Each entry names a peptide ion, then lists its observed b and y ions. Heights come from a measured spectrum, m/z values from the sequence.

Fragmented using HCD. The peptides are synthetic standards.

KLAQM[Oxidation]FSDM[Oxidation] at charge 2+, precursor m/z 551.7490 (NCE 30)
166.053 100 y1
242.186 9 b2
281.080 60 y2
294.662 7 b5++
313.223 15 b3
368.112 26 y3
411.713 4 b7++
441.282 8 b4
469.226 5 b8++
515.181 12 y4
588.317 18 b5
662.216 7 y5
735.386 23 b6
790.275 3 y6
822.418 20 b7
861.312 3 y7
937.445 49 b8

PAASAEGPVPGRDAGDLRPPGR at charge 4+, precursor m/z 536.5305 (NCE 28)
169.097 20 b2
240.134 11 b3
327.166 2 b4
348.219 100 y6++
398.203 5 b5
426.246 5 y4
469.762 9 y9++
520.618 5 y15+++
527.246 11 b6
539.625 25 y16+++
582.640 18 y17+++
606.319 18 y18+++
635.329 43 y19+++
659.008 95 y20+++
682.363 5 y13++
682.687 64 y21+++
724.842 27 b16++
780.389 5 b9

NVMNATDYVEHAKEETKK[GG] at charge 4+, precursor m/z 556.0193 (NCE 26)
214.119 45 b2
261.156 8 y1
345.159 8 b3
438.743 2 y6++
474.261 3 y7++
490.298 4 y3
492.588 5 y11+++
530.239 7 b5
530.930 5 y12+++
542.791 10 y8++
564.613 13 y13+++
588.292 16 y14+++
607.312 14 y9++
619.341 3 y4
626.306 30 y15+++
656.846 19 y10++
669.986 100 y16+++
703.009 4 y17+++
738.378 25 y11++
748.384 5 y5
795.892 56 y12++
846.415 63 y13++
876.479 2 y6
881.934 66 y14++
938.955 35 y15++

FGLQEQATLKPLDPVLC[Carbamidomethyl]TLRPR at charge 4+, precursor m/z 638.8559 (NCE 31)
175.119 2 y1
205.097 21 b2
272.172 3 y2
318.181 7 b3
371.218 1 y9+++
446.240 4 b4
458.263 2 y7++
479.606 8 y12+++
522.305 4 y13+++
541.357 1 y4
556.324 100 y9++
575.282 2 b5
593.682 3 y15+++
613.837 8 y10++
617.361 8 y16+++
642.405 1 y5
660.047 11 y17+++
670.379 5 y11++
703.061 32 y18+++
718.906 82 y12++
745.747 27 y19+++
782.953 17 y13++
783.442 27 y20+++
802.435 30 y6
839.495 11 y14++
875.426 1 b8
890.019 12 y15++
915.519 1 y7
925.538 11 y16++
989.567 6 y17++
1054.088 4 y18++
1111.641 6 y9

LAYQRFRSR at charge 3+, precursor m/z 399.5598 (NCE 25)
175.119 7 y1
185.128 13 b2
262.151 2 y2
283.164 4 y4++
361.214 2 y5++
425.244 7 y6++
468.264 5 b7++
506.775 62 y7++
511.780 4 b8++
542.294 100 y8++

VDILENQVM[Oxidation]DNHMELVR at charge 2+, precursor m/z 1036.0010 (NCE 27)
175.119 80 y1
274.187 20 y2
328.187 100 b3
387.271 60 y3
441.271 20 b4
516.314 40 y4
570.313 40 b5
647.354 60 y5
751.348 60 y12++
784.413 40 y6
812.415 60 b7
815.869 60 y13++
872.411 80 y14++
898.456 40 y7
911.483 20 b8
928.953 60 y15++
1013.483 40 y8
1160.519 100 y9
1259.587 60 y10
1501.689 60 y12
1630.731 40 y13

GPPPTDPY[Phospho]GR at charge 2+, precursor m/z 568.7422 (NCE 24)
155.081 50 b2
252.134 18 b3
349.187 2 b4
443.179 2 y7++
450.235 2 b5
491.705 100 y8++
540.232 9 y9++
565.262 14 b6
572.223 33 y4
687.250 4 y5
788.297 4 y6
885.350 47 y7
982.403 87 y8

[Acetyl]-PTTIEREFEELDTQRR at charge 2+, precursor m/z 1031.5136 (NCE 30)
175.119 100 y1
331.220 3 y2
560.326 40 y4
694.341 4 b11++
739.871 20 y11++
788.437 5 y6
869.436 5 b7
917.480 7 y7
944.458 47 b15++
1145.547 9 b9
1274.590 7 b10
1502.701 23 b12
1887.908 9 b15

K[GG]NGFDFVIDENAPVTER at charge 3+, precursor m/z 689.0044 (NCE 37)
175.119 39 y1
301.169 11 y5++
357.188 8 b2
405.209 21 y3
414.210 4 b3
504.278 13 y4
561.278 6 b4
601.330 100 y5
672.367 27 y6
676.305 11 b5
786.410 36 y7
823.373 30 b6
915.453 21 y8
922.442 21 b7
1030.480 39 y9
1143.564 18 y10